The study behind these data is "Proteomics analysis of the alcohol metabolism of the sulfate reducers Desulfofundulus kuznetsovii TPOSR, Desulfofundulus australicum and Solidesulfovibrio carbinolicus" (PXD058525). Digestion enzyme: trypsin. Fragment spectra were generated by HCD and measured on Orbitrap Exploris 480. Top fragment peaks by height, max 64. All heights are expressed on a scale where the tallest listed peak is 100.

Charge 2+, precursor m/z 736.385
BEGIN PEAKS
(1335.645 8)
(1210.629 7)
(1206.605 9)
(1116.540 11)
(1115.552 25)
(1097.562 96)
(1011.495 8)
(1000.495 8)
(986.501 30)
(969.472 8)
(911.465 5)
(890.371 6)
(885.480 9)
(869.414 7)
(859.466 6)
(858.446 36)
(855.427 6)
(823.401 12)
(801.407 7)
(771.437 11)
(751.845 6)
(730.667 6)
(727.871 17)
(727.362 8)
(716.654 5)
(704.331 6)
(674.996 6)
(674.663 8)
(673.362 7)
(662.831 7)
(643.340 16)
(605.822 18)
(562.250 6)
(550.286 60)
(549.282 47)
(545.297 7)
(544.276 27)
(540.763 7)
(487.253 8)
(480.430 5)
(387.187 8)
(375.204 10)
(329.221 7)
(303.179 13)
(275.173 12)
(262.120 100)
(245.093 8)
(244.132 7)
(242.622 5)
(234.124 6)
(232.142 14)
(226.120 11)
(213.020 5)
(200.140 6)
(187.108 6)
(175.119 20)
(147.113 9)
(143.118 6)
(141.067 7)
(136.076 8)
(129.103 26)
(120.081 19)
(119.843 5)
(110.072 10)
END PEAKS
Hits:
#1 FNLPDNKVGPDGAK: 0.99
Modified residues: none
Matched intensity: 51%
Cleavages seen: 10 of 13
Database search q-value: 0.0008
Measured neutral mass: 1470.755 Da
Annotated peaks: immonium F = 120.081, y1-H2O = 129.103, y1 = 147.113, y2-H2O = 200.140, a2 = 234.124, b2-NH3 = 245.093, b2 = 262.120, y3 = 275.173, b3 = 375.204, y5 = 487.253, y11-NH3^2 = 540.763, y6 = 544.276, y11^2 = 549.282, y12^2 = 605.822, y7 = 643.340, precursor-NH3^2 = 727.871, y8 = 771.437, y9 = 885.480, b8-NH3 = 911.465, y10 = 1000.495, y11 = 1097.562, y12 = 1210.629